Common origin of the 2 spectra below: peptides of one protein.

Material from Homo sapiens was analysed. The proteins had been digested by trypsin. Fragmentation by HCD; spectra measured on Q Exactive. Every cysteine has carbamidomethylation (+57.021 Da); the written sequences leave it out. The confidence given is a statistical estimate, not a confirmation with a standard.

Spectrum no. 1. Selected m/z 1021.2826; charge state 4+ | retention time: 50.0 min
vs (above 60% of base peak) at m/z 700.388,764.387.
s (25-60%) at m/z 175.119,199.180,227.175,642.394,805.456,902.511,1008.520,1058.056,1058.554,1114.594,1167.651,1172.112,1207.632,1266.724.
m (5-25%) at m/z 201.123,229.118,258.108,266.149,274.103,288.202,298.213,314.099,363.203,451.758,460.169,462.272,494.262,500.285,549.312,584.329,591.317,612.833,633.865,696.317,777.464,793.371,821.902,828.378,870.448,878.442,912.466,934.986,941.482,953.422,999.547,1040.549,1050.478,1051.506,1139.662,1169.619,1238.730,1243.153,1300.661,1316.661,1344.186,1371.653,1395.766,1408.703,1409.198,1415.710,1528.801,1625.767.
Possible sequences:
  LLASTRYPPPAVESDAADIVFLIDSSEGVRPDGFAHIR | 0.98
Annotation: 700.388 [y6] | 764.387 [y14(2+)] | 805.456 [b7] | 1058.554 [y19(2+) iso1] | 1167.651 [b11] | 199.180 [a2] | 1008.520 [y18(2+)] | 1058.056 [y19(2+)] | 642.394 [b6] | 175.119 [y1] | 227.175 [b2] | 1207.632 [y22(2+)] | 1266.724 [b12] | 902.511 [b8] | 1114.594 [y20(2+)] | 1172.112 [y21(2+)] | 878.442 [y16(2+)] | 584.329 [b11(2+)] | 612.833 [y11(2+)] | 934.986 [y17(2+)] | 1243.153 [y23(2+)] | 821.902 [y15(2+)] | 500.285 [b9(2+)] | 912.466 [y8] | 777.464 [a7] | 1344.186 [y25(2+)] | 1238.730 [a12] | 1395.766 [b13] | 229.118 [int(VE)] | 1300.661 [y24(2+)] | 1409.198 [y26(2+) iso1] | 451.758 [b8(2+)] | 1139.662 [a11] | 363.203 [int(PPPA)] | 633.865 [b12(2+)] | 870.448 [b17(2+)] | 494.262 [int(PPAVE)] | 258.108 [int(DAA)] | 274.103 [int(SDA)] | 266.149 [int(PPA)] | 201.123 [int(VE-28)] | 288.202 [y2] | 591.317 [int(PPPAVE)] | 462.272 [int(PPPAV)] | 1408.703 [y26(2+)] | 1625.767 [y15-17] | 298.213 [b3]

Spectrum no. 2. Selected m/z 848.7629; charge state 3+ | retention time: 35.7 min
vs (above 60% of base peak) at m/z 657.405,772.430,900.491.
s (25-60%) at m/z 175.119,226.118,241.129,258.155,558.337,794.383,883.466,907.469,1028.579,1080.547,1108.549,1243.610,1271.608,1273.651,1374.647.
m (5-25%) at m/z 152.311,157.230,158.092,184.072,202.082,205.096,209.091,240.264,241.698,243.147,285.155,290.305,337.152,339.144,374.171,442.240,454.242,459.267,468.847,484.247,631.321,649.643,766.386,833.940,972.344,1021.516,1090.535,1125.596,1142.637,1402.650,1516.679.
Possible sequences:
  TRPEFYLNSYMNKQDVVNAVR | 0.99
Annotation: 900.491 [y8] | 772.430 [y7] | 657.405 [y6] | 175.119 [y1] | 794.383 [b6] | 907.469 [b7] | 241.129 [b2-17] | 1271.608 [b10] | 1374.647 [a11] | 1028.579 [y9] | 1273.651 [y11] | 1108.549 [b9] | 558.337 [y5] | 1243.610 [a10] | 1080.547 [a9] | 883.466 [y8-17] | 258.155 [b2] | 1142.637 [y10] | 631.321 [b5] | 459.267 [y4] | 766.386 [a6] | 1021.516 [b8] | 484.247 [b4] | 1402.650 [b11] | 1090.535 [b9-18] | 285.155 [int(VNA)] | 1516.679 [b12] | 1125.596 [y10-17] | 184.072 [int(NS-18)] | 158.092 [y1-17] | 442.240 [y4-17] | 374.171 [int(PEF)] | 454.242 [b7(2+)] | 243.147 [int(NK)] | 202.082 [int(NS)]

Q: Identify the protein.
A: Collagen alpha-3(VI) chain (COL6A3, P12111).